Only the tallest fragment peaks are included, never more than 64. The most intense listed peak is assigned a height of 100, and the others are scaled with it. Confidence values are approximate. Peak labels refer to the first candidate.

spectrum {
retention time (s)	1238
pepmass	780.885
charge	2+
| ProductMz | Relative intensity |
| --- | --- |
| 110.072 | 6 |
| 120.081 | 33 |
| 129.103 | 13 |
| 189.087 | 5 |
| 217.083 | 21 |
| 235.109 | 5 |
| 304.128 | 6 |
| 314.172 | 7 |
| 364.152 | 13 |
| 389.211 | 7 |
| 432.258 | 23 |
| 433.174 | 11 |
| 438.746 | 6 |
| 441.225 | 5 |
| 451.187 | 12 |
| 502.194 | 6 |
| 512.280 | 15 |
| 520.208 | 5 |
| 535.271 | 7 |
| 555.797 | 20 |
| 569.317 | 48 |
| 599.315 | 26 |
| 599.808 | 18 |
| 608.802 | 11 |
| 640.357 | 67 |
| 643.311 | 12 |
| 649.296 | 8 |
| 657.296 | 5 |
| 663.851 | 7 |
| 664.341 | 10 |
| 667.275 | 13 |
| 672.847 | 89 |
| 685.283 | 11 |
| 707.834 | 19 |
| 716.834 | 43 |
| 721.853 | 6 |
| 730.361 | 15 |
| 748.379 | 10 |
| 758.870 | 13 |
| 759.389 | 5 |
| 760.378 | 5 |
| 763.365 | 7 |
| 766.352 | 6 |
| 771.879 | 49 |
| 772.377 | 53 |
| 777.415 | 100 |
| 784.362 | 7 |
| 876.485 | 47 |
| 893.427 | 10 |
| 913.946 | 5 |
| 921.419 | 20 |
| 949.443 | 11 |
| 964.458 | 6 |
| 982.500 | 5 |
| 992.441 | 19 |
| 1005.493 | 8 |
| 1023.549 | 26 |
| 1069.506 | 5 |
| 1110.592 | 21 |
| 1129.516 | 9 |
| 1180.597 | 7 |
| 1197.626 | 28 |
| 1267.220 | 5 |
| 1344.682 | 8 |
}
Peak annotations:
432.258,y3 +REK
569.317,y4 +H
640.357,y5 +A
777.415,y6 +H
389.211,y6²⁺
876.485,y7 +V
438.746,y7²⁺
1023.549,y8 +F
512.280,y8²⁺
1110.592,y9 +S
555.797,y9²⁺
1197.626,y10 +S
599.315,y10²⁺
1344.682,y11 +F
672.847,y11²⁺
730.361,y12²⁺ +D
217.083,b2 +TD
364.152,b3 +F
451.187,b4 +S
685.283,b6 +SF
784.362,b7 +V
921.419,b8 +H
992.441,b9 +A
1129.516,b10 +H
643.311,b11²⁺ +R
707.834,b12²⁺ +E
129.103,y1-H2O
760.378,y6-NH3
1180.597,y10-NH3
663.851,y11-H2O²⁺
664.341,y11-NH3²⁺
721.853,y12-NH3²⁺
433.174,b4-H2O
520.208,b5-H2O
667.275,b6-H2O
766.352,b7-H2O
189.087,a2
657.296,a6
964.458,a9
771.879,precursor-H2O²⁺
772.377,precursor-NH3²⁺
235.109,internal FS
110.072,imm(H)
120.081,imm(F)
Candidates, best first: {"TDFSSFVHAHREK": "99%"}
Modified residues: none; Chemical formula: C69H101N21O21; Theoretical neutral mass: 1559.7481 Da; Explained intensity: 83%; Bond coverage: 12 of 12; Protein match: Iron-sulfur cluster-binding protein (SAMN02745219_00336, A0A1M6B7J8); Position in protein: 581-593; Measured neutral mass: 1559.755 Da; Order not fixed by the main ion series: none

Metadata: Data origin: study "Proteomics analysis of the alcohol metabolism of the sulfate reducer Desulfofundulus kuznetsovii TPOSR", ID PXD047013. Organism: Desulfofundulus sp. TPOSR. Sample conditions: strain: TPOSR (DSM 110707); genome: GCF_011393055.1; material: cells; treatment: lactate (20 mM) as electron donor; time: mid-exponential phase. Proteins were digested with trypsin. Instrument and fragmentation method: Orbitrap Exploris 480, HCD.